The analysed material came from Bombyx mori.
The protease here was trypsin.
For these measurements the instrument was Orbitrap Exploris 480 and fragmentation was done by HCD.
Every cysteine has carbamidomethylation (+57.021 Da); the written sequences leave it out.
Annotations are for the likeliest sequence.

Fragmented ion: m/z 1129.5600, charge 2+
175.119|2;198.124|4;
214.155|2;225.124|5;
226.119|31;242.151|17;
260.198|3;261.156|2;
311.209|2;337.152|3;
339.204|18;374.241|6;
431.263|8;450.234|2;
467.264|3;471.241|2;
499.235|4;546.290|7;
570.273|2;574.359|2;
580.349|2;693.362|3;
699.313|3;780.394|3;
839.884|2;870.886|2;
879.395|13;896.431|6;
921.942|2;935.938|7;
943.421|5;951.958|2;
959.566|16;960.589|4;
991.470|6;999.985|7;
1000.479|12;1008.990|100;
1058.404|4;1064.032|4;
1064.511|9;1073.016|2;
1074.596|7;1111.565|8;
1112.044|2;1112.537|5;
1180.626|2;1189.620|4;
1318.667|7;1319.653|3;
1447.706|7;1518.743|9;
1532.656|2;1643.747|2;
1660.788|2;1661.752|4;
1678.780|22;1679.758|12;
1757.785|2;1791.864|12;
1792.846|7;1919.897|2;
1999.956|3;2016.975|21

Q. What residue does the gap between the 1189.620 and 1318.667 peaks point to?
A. Delta = 129.047; match: glutamate (E) (residue mass 129.043).

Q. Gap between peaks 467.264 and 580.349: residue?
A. The peaks are 113.085 apart, matching leucine or isoleucine (L/I) with residue mass 113.084.

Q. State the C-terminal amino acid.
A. K, that is, lysine.

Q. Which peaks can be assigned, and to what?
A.
- 260.198: y2
- 374.241: y3
- 574.359: y5
- 959.566: y8
- 1074.596: y9
- 1189.620: y10
- 1318.667: y11
- 1447.706: y12
- 1518.743: y13
- 1678.780: y14
- 839.884: y14++
- 1791.864: y15
- 896.431: y15++
- 1919.897: y16
- 2016.975: y17
- 1008.990: y17++
- 1073.016: y18++
- 242.151: b2
- 339.204: b3
- 467.264: b4
- 580.349: b5
- 1661.752: y14-NH3
- 951.958: y16-NH3++
- 1999.956: y17-NH3
- 999.985: y17-H2O++
- 1000.479: y17-NH3++
- 1064.511: y18-NH3++
- 225.124: b2-NH3
- 450.234: b4-NH3
- 214.155: a2
- 311.209: a3
- 198.124: internal QP-CO
- 226.119: internal QP
- 499.235: internal PQIC
- 570.273: internal PQICA
- 699.313: internal PQICAE

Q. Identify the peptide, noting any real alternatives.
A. IQPQICAEEDDTRQSLNIK - confident, 99%

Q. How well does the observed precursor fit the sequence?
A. Taking 1129.5577 as the calculated m/z, the error equals +2.0 ppm.